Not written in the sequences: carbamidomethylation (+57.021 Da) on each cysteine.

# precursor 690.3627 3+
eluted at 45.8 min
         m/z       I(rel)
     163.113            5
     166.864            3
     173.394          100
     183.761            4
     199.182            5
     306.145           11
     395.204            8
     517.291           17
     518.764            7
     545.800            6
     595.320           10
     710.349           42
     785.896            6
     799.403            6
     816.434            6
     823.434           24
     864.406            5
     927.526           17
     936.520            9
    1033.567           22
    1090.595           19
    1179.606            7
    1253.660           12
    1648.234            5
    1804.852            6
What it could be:
1) LINSASMVYGPLLDSLYGR	very high
Theoretical neutral mass: 2068.0663 Da | Error: -0.0 ppm | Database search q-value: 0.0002 | Measured neutral mass: 2068.066 Da | Stretches of unproven order: L1-A5, S6-V8, S15-L16, Y17-R19
What each peak is: {"a2+": 199.182, "y3+": 395.204, "y9++": 517.291, "y10++": 545.800, "y5+": 595.320, "y6+": 710.349, "y14++": 785.896, "b8-NH3+": 799.403, "b8+": 816.434, "y7+": 823.434, "y8+": 936.520, "y9+": 1033.567, "y10+": 1090.595, "y11+": 1253.660}

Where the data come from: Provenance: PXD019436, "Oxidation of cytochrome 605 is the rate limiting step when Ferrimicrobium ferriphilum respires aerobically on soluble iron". The sample comes from Ferrimicrobium acidiphilum DSM 19497. Recorded for this sample: run type: fraction series; strain: DSM 19497; material: cells; fraction: basic reverse phase fraction 07. The protein sample was treated with trypsin for digestion. Instrument: Orbitrap Fusion, HCD.